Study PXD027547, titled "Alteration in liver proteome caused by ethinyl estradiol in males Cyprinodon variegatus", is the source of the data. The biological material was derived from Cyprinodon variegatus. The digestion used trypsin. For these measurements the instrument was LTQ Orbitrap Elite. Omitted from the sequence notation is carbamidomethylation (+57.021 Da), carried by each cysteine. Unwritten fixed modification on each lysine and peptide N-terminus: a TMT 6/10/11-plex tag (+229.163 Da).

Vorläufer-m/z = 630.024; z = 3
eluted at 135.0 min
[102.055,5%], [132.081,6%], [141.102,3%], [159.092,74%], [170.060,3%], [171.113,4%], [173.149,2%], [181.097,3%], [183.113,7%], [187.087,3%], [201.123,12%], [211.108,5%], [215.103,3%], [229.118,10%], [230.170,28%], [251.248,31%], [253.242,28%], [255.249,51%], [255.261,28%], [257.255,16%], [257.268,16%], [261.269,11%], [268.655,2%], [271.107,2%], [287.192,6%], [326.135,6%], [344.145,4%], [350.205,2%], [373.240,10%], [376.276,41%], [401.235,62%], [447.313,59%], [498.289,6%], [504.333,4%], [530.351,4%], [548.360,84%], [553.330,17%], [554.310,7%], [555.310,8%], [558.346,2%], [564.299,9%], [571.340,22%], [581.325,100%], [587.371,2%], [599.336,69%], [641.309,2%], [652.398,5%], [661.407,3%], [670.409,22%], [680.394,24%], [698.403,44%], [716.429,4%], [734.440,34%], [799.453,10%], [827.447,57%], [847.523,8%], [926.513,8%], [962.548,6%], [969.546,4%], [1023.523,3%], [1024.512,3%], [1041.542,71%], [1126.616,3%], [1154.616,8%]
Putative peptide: GNPTVEVDLWTAK
Confidence: secure
Competing matches: -
Calculated monoisotopic mass: 1887.0508 Da | Bond coverage: 12 of 12 | Order not fixed by the main ion series: none
Peak identities: E immonium = 102.055, W immonium = 159.092, internal TV-H2O = 183.113, internal TV = 201.123, internal VE-H2O = 211.108, internal VD = 215.103, internal VE = 229.118, tag ion = 230.170, b1 = 287.192, internal EVD-H2O = 326.135, internal EVD = 344.145, a2 = 373.240, y1 = 376.276, b2 = 401.235, y2 = 447.313, b3 = 498.289, y3-H2O = 530.351, y3 = 548.360, a4 = 571.340, b4-H2O = 581.325, b4 = 599.336, a5 = 670.409, b5-H2O = 680.394, b5 = 698.403, y4-H2O = 716.429, y4 = 734.440, a6 = 799.453, b6 = 827.447, y5 = 847.523, b7 = 926.513, y6 = 962.548, b8-H2O = 1023.523, b8-NH3 = 1024.512, b8 = 1041.542, b9 = 1154.616